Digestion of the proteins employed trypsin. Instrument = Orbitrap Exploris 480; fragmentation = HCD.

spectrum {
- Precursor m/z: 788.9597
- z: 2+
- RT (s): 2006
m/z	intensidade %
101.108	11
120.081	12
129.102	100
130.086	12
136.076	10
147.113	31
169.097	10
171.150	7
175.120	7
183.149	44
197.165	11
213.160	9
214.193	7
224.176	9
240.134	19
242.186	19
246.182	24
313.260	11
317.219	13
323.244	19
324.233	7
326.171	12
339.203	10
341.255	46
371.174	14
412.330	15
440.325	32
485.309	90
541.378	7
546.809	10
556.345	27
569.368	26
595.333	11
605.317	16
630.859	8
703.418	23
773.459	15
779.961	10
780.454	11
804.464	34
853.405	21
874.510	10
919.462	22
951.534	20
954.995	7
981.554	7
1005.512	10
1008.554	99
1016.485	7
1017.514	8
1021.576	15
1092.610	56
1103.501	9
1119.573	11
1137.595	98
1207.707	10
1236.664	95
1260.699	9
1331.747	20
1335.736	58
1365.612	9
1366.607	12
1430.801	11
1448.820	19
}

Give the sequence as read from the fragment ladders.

The precursor's neutral mass is 1575.905 Da, given m/z 788.9597 and charge 2+.

y series read C-terminus first; origin at water plus a proton (19.018):
y1 147.113: +128.095 = K
y2 246.182: +99.069 = V
y3 317.219: +71.037 = A
y5 485.309: +168.090 = tentatively A + P, order unknown
y6 556.345: +71.036 = A
y7 703.418: +147.073 = F
y8 804.464: +101.046 = T
y9 951.534: +147.070 = F
y10 1008.554: +57.020 = G
y11 1137.595: +129.041 = E
y12 1236.664: +99.069 = V
y13 1335.736: +99.072 = V
y14 1448.820: +113.084 = L/I
Whole peptide (MH+) minus the last y ion: 128.09 = K

The b ladder begins at 1.007 (a proton) and is read from the N-terminus:
b2 242.186: +241.179 = tentatively K + L/I, order unknown
b3 341.255: +99.069 = V
b4 440.325: +99.070 = V
b5 569.368: +129.043 = E
b7 773.459: +204.091 = tentatively F + G, order unknown
b8 874.510: +101.051 = T
b9 1021.576: +147.066 = F
b10 1092.610: +71.034 = A
b12 1260.699: +168.089 = tentatively A + P, order unknown
b13 1331.747: +71.048 = A
b14 1430.801: +99.054 = V
MH+ minus water minus the last b ion: 128.10 = K

Together the steps give KLVVEGFTFA[168.089 Da]AVK, with each open stretch written as its mass. L stands for leucine or isoleucine, which have the same mass.

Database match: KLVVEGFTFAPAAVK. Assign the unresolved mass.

168.089: PA, 168.090 by calculation
Calculated mass 1575.902 Da; observed 1575.905 Da.

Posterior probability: 99%
Peaks accounted for: a1 at 101.11 | immonium F at 120.08 | y1-H2O at 129.10 | y1-NH3 at 130.09 | y1 at 147.11 | int AP at 169.10 | int LV at 213.16 | a2 at 214.19 | b2-H2O at 224.18 | int APA at 240.13 | b2 at 242.19 | y2 at 246.18 | a3 at 313.26 | y3 at 317.22 | b3-H2O at 323.24 | b3-NH3 at 324.23 | int PAAV at 339.20 | b3 at 341.26 | a4 at 412.33 | b4 at 440.33 | y5 at 485.31 | b10^2 at 546.81 | y6 at 556.35 | b5 at 569.37 | b11^2 at 595.33 | b12^2 at 630.86 | y7 at 703.42 | b7 at 773.46 | precursor-H2O^2 at 779.96 | precursor-NH3^2 at 780.45 | y8 at 804.46 | b8 at 874.51 | y9 at 951.53 | y10 at 1008.55 | b9 at 1021.58 | b10 at 1092.61 | y11-H2O at 1119.57 | y11 at 1137.60 | y12 at 1236.66 | b12 at 1260.70 | b13 at 1331.75 | y13 at 1335.74 | b14 at 1430.80 | y14 at 1448.82